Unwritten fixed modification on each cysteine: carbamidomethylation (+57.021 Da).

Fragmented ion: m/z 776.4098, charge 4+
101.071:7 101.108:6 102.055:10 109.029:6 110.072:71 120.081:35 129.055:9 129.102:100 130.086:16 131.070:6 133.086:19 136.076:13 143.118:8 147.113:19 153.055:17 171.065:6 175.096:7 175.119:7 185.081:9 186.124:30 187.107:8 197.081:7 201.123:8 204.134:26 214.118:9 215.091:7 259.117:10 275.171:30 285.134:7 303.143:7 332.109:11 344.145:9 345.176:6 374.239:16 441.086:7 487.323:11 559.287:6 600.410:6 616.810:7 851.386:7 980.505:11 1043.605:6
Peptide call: KTDDIIFFHNVNVDESGKETNVILVAGK
Certainty: 90%
Formula: C138H220N36O45
Mass error: +2.2 ppm
Explained intensity: 72%
Source protein: Odorant binding protein I f (Obp1f, Q9QYU9)
Protein positions: 109-136
Organism: Rattus norvegicus
Precursor neutral mass: 3101.610 Da
Residues the ladder does not order: K1-D3, D4-F8, N10-K18, E19-V22
Fragment assignments:
101.071 7 ?
101.108 6 a1
102.055 10 imm E
109.029 6 ?
110.072 71 imm H
120.081 35 imm F
129.055 9 ?
129.102 100 y1-18
130.086 16 y1-17
131.070 6 ?
133.086 19 ?
136.076 13 ?
143.118 8 ?
147.113 19 y1
153.055 17 ?
171.065 6 ?
175.096 7 ?
175.119 7 ?
185.081 9 ?
186.124 30 y2-18
187.107 8 y2-17
197.081 7 ?
201.123 8 ?
204.134 26 y2
214.118 9 internal NV
215.091 7 ?
259.117 10 ?
275.171 30 y3
285.134 7 internal FH
303.143 7 ?
332.109 11 internal TDD
344.145 9 internal DDI
345.176 6 b3
374.239 16 y4
441.086 7 ?
487.323 11 y5
559.287 6 b9^2
600.410 6 y6
616.810 7 ?
851.386 7 ?
980.505 11 b8
1043.605 6 y10

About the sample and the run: The origin of the sample is Rattus norvegicus. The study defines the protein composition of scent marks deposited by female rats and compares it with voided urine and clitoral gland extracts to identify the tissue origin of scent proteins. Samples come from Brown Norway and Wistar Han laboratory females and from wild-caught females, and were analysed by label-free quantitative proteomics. Conditions of this sample: method: nanoLC-MS/MS, data-dependent acquisition, label-free. Enzyme: trypsin.